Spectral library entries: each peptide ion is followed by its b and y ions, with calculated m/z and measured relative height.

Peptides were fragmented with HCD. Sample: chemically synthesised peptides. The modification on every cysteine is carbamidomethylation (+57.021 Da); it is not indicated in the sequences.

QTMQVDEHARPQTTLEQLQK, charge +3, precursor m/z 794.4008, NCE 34
147.113 ... 0.673 y1
230.114 ... 0.462 b2
275.171 ... 0.449 y2
361.154 ... 0.420 b3
388.255 ... 0.381 y3
489.213 ... 0.069 b4
516.314 ... 0.251 y4
593.327 ... 0.055 y10++
645.357 ... 0.132 y5
671.378 ... 0.107 y11++
706.896 ... 0.212 y12++
775.426 ... 0.479 y13++
839.947 ... 0.437 y14++
859.488 ... 0.117 y7
868.923 ... 0.084 b15++
897.461 ... 1.000 y15++
933.444 ... 0.300 b16++
946.995 ... 0.568 y16++
997.473 ... 0.095 b17++
1011.024 ... 0.403 y17++
1054.016 ... 0.259 b18++
1076.544 ... 0.657 y18++
1127.068 ... 0.107 y19++
1185.647 ... 0.268 y10
1341.749 ... 0.072 y11
1412.786 ... 0.062 y12

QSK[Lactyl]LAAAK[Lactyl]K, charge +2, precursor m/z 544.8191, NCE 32
147.113 ... 0.842 y1
216.098 ... 1.000 b2
337.216 ... 0.026 y6++
347.229 ... 0.587 y2
416.214 ... 0.097 b3
418.266 ... 0.328 y3
480.790 ... 0.036 y8++
489.303 ... 0.474 y4
560.340 ... 0.872 y5
673.424 ... 0.593 y6
742.409 ... 0.111 b7
873.540 ... 0.124 y7
960.572 ... 0.095 y8

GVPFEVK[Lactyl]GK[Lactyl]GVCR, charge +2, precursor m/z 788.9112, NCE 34
157.097 ... 0.180 b2
175.119 ... 1.000 y1
254.150 ... 0.214 b3
374.692 ... 0.182 y6++
491.239 ... 0.167 y4
530.261 ... 0.229 b5
629.329 ... 0.184 b6
701.855 ... 0.238 b12++
748.377 ... 0.574 y6
1086.583 ... 0.135 b9

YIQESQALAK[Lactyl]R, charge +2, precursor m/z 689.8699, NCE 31
175.119 ... 1.000 y1
277.155 ... 0.178 b2
375.235 ... 0.167 y2
379.730 ... 0.038 y6++
405.213 ... 0.118 b3
446.272 ... 0.525 y3
551.796 ... 0.038 y9++
559.356 ... 0.257 y4
621.288 ... 0.015 b5
630.393 ... 0.354 y5
758.452 ... 0.271 y6
820.384 ... 0.095 b7
845.484 ... 0.640 y7
974.527 ... 0.509 y8
1102.585 ... 0.772 y9

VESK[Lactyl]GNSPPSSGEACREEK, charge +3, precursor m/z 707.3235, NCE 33
147.113 ... 0.421 y1
229.118 ... 1.000 b2
276.155 ... 0.431 y2
316.150 ... 0.191 b3
405.198 ... 0.063 y3
516.266 ... 0.052 b4
561.299 ... 0.088 y4
573.288 ... 0.057 b5
664.802 ... 0.333 b13++
802.852 ... 0.429 y15++
922.908 ... 0.118 b17++
978.431 ... 0.125 y8

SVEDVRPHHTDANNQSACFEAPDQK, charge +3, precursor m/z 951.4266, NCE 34
147.113 ... 0.206 y1
187.108 ... 0.182 b2
275.171 ... 0.508 y2
390.198 ... 0.069 y3
431.177 ... 0.127 b4
487.251 ... 1.000 y4
558.288 ... 0.397 y5
637.300 ... 0.254 b11++
672.818 ... 0.080 b12++
686.347 ... 0.364 b6
687.331 ... 0.151 y6
729.840 ... 0.167 b13++
786.861 ... 0.144 b14++
850.890 ... 0.185 b15++
920.458 ... 0.465 b8
994.430 ... 0.150 y8
1057.517 ... 0.128 b9
1065.467 ... 0.176 y9
1147.996 ... 0.145 b20++
1152.499 ... 0.163 y10
1273.592 ... 0.139 b11

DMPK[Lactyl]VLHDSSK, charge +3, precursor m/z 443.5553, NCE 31
147.113 ... 0.145 y1
234.145 ... 0.066 y2
247.075 ... 0.127 b2
287.135 ... 0.030 y5++
321.177 ... 0.113 y3
322.160 ... 0.001 b5++
343.677 ... 0.007 y6++
436.204 ... 0.084 y4
493.269 ... 0.088 y8++
541.796 ... 1.000 y9++
544.244 ... 0.003 b4
548.261 ... 0.001 b9++
573.263 ... 0.095 y5
643.312 ... 0.013 b5
686.347 ... 0.122 y6
785.415 ... 0.178 y7
985.531 ... 0.066 y8

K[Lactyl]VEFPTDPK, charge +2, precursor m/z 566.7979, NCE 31
147.113 ... 0.163 y1
244.166 ... 1.000 y2
279.150 ... 0.009 y5++
300.192 ... 0.271 b2
359.193 ... 0.104 y3
387.705 ... 0.003 b6++
429.234 ... 0.223 b3
460.240 ... 0.028 y4
557.293 ... 0.379 y5
576.303 ... 0.097 b4
704.361 ... 0.189 y6
833.404 ... 0.337 y7
889.430 ... 0.031 b7
932.472 ... 0.081 y8

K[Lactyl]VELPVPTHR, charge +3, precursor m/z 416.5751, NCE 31
175.119 ... 0.480 y1
207.116 ... 0.021 y3++
255.643 ... 0.214 y4++
300.192 ... 0.142 b2
305.177 ... 0.006 y5++
312.178 ... 0.054 y2
353.703 ... 0.004 y6++
413.226 ... 0.129 y3
429.234 ... 0.263 b3
510.278 ... 1.000 y4
524.301 ... 0.006 y9++
542.318 ... 0.486 b4
609.347 ... 0.043 y5
639.371 ... 0.128 b5
706.399 ... 0.020 y6
738.440 ... 0.016 b6

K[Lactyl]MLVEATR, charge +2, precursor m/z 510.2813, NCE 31
175.119 ... 0.096 y1
276.167 ... 0.035 y2
332.164 ... 0.304 b2
337.183 ... 0.001 b5++
344.703 ... 0.013 y6++
347.204 ... 0.124 y3
410.223 ... 0.006 y7++
445.248 ... 0.227 b3
476.246 ... 0.302 y4
544.316 ... 0.014 b4
575.315 ... 0.451 y5
688.399 ... 1.000 y6
744.396 ... 0.002 b6
819.439 ... 0.320 y7

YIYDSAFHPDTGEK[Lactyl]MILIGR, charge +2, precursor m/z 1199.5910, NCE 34
175.119 ... 0.110 y1
232.140 ... 0.068 y2
277.155 ... 0.091 b2
345.224 ... 0.070 y3
902.549 ... 0.095 y7
997.441 ... 0.118 b8
1189.661 ... 0.368 y10
1401.741 ... 1.000 y12
1538.800 ... 0.124 y13

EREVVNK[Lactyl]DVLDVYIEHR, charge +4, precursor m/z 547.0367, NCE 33
175.119 ... 0.430 y1
277.656 ... 0.041 y4++
286.151 ... 0.095 b2
312.178 ... 0.434 y2
359.188 ... 0.212 y5++
408.722 ... 0.204 y6++
415.194 ... 0.303 b3
441.220 ... 0.480 y3
464.248 ... 0.177 b7++
466.235 ... 0.169 y7++
514.262 ... 0.884 b4
522.777 ... 0.279 y8++
554.305 ... 0.596 y4
572.311 ... 0.115 y9++
613.330 ... 0.597 b5
629.825 ... 0.231 y10++
717.368 ... 1.000 y5
727.373 ... 0.344 b6
729.883 ... 0.056 y11++
816.436 ... 0.518 y6
927.489 ... 0.040 b7
931.463 ... 0.842 y7
1042.516 ... 0.131 b8
1044.547 ... 0.430 y8
1143.616 ... 0.066 y9
1258.643 ... 0.102 y10

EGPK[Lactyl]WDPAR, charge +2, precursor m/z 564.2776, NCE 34
175.119 ... 0.525 y1
187.071 ... 0.051 b2
246.156 ... 0.042 y2
284.124 ... 0.029 b3
343.209 ... 1.000 y3
458.236 ... 0.240 y4
471.246 ... 0.243 y7++
499.756 ... 0.049 y8++
644.315 ... 0.503 y5
844.431 ... 0.174 y6
941.484 ... 0.082 y7
998.505 ... 0.033 y8